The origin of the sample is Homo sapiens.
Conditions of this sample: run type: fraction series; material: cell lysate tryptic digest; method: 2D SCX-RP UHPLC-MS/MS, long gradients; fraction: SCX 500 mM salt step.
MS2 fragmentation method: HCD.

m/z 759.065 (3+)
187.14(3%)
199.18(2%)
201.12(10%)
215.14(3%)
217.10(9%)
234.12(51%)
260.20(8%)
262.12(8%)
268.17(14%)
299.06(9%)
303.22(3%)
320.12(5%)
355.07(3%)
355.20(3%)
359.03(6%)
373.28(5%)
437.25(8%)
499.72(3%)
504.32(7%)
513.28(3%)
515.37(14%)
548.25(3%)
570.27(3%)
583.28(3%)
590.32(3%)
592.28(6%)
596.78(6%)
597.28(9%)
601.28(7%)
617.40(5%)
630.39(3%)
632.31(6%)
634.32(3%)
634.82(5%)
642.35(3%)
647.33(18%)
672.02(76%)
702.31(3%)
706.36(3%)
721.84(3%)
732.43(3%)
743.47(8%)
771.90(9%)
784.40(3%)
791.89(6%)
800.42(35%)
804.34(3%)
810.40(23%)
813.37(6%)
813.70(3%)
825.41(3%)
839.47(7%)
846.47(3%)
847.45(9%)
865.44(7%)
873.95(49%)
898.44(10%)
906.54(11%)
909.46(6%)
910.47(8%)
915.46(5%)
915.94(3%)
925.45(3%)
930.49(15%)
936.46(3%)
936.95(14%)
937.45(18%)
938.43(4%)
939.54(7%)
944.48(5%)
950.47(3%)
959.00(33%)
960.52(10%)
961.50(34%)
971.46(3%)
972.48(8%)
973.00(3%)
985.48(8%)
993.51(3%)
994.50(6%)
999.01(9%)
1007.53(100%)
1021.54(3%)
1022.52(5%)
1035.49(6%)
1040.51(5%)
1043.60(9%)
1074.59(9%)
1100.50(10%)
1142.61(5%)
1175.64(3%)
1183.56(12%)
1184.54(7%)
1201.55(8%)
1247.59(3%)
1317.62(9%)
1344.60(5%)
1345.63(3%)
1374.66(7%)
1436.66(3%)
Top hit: NFPGIFGNQQ[Deamidated]QHYLDVIKR, probability 30%; or NFPGIFGNQ[Deamidated]QQHYLDVIKR, probability 25%; or NFPGIFGNQQQ[Deamidated]HYLDVIKR, probability 20%; or NFPGIFGN[Deamidated]QQQHYLDVIKR, probability 20%
Neutral mass: 2274.173 Da
Fragment matches for the leading candidate:
a2	234.12
b2	262.12
int PGI	268.17
y2	303.22
y4	515.37
y5	630.39
y17 3+	672.02
y11-NH3 2+	706.36
y6	743.47
y12 2+	771.90
y13-NH3 2+	791.89
y13 2+	800.42
y14-NH3 2+	865.44
y14 2+	873.95
y7	906.54
y15 2+	930.49
y16 2+	959.00
y17-NH3 2+	999.01
y17 2+	1007.53
y8	1043.60